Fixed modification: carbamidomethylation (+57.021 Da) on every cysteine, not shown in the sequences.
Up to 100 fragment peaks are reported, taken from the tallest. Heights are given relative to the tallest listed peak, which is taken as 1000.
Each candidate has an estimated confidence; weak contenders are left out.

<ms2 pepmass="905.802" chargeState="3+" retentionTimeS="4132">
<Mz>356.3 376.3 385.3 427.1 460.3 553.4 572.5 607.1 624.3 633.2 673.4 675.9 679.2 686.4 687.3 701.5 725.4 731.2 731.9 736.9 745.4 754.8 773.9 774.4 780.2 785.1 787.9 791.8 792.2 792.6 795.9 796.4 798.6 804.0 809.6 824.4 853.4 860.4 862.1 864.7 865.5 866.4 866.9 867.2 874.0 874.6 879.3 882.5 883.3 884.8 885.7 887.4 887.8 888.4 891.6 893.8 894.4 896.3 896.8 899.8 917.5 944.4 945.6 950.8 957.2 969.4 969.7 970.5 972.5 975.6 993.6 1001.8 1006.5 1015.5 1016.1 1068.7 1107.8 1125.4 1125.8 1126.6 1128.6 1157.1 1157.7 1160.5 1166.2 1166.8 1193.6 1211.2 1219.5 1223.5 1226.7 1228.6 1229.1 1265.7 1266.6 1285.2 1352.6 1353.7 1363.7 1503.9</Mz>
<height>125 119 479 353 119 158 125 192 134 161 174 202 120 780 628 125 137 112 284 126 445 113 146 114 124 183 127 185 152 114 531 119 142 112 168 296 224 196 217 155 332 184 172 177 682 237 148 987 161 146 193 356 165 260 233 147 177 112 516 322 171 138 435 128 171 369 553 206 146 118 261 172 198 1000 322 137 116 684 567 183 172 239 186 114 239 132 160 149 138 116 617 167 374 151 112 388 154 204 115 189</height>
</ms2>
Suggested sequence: IRDPAQQLAGGGTSHTGVSPVPEEALK
Match confidence: firm, 99%
Close rivals: none close
Molecular formula: C116H191N35O40
Share of listed intensity explained: 43%
Bond coverage: 15 of 26
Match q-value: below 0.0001
Source protein: 4-hydroxy-tetrahydrodipicolinate reductase (AB1Y20_009409, A0AB34K5L9)
Organism: Prymnesium parvum
Neutral mass: 2714.384 Da
Stretches of unproven order: I1-D3, P4-A5, L8-A9, G10-T13, P20-V21, P22-E23, E24-A25
Identified fragments:
mz,ion
460.3,y(4)
686.4,y(6)
882.5,y(8)
969.7,y(9)
1068.7,y(10)
1125.4,y(11)
1226.7,y(12)
1363.7,y(13)
862.1,y(18)++
1166.2,y(24)++
385.3,b(3)
553.4,b(5)
809.6,b(7)
993.6,b(9)
1265.7,b(13)
1352.6,b(14)
745.4,b(15)++
874.0,b(18)++
917.5,b(19)++
1015.5,b(21)++
1128.6,b(23)++
1228.6,b(25)++
1285.2,b(26)++
975.6,b(9)-H2O
795.9,b(16)++ or b(24)+++
824.4,b(17)++ or y(17)-H2O++
899.8,parent-H2O+++
883.3,y(8) 13C
1266.6,b(13) 13C

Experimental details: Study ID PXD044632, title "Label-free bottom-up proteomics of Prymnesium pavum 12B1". Sample: Prymnesium parvum. Experimental condition: strain: 12B1; material: lyophilized cell pellet; extract: tryptic peptides (urea/SDS lysate). Enzyme used for proteolysis: trypsin. Instrument and fragmentation method: Orbitrap Fusion, CID. MS2 resolution: low (0.5 m/z tolerance).